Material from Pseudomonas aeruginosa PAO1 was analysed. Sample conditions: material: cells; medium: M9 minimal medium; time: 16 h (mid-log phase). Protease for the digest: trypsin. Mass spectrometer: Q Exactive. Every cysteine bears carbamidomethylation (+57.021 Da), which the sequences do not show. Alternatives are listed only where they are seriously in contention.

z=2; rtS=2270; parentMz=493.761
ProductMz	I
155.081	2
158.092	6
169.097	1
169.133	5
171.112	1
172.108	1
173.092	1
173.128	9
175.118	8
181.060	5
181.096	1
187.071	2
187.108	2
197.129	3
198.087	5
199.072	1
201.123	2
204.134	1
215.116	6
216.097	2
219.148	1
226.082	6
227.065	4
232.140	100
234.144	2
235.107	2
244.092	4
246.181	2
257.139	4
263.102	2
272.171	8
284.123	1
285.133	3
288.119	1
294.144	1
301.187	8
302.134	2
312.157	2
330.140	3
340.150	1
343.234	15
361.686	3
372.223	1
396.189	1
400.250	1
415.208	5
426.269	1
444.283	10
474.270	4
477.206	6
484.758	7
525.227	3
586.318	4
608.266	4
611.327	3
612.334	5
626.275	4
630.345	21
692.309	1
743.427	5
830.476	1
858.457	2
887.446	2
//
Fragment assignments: 216.097 a2, 226.082 b2-H2O, 227.065 b2-NH3, 244.092 b2, 246.181 y2, 288.119 GET internal, 340.150 b3-NH3, 343.234 y3, 372.223 y7++, 396.189 b4-H2O, 426.269 y4-H2O, 444.283 y4, 484.758 precursor-H2O++, 525.227 b5-H2O, 612.334 y6-H2O, 626.275 b6-H2O, 630.345 y6, 743.427 y7, 858.457 y8
Proposed peptide: QDIGETPVK - 99%
Formula: C42H71N11O16
Calculated mass: 985.5080 Da
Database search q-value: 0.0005
Residues whose order the peaks leave open: G4-E5, V8-K9